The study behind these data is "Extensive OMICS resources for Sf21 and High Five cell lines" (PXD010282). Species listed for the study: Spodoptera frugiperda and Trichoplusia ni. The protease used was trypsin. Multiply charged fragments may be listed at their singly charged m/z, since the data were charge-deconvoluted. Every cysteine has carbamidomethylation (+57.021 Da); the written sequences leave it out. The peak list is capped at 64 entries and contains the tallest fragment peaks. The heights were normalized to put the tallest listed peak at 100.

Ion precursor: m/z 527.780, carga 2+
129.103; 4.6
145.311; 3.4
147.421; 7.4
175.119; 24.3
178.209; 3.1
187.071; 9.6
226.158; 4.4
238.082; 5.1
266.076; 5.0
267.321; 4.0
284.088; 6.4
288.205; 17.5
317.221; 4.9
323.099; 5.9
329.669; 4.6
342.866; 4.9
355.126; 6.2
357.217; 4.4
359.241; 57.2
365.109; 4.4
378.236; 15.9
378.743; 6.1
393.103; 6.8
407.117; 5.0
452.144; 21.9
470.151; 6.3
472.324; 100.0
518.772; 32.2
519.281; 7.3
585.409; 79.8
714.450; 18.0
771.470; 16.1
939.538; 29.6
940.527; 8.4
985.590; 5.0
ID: DQ[Ammonia-loss]GGEILALR
Estimated probability: 0.70
Measured neutral mass: 1053.545 Da
Explained peaks: 175.12: y1 | 187.07: int GE | 266.08: b3-H2O | 284.09: b3 | 288.21: y2 | 323.10: b4-H2O | 355.13: int Q[Ammonia-loss]GGE | 359.24: y3 | 452.14: b5-H2O | 470.15: b5 | 472.32: y4 | 518.77: parent-H2O++ | 585.41: y5 | 714.45: y6 | 771.47: y7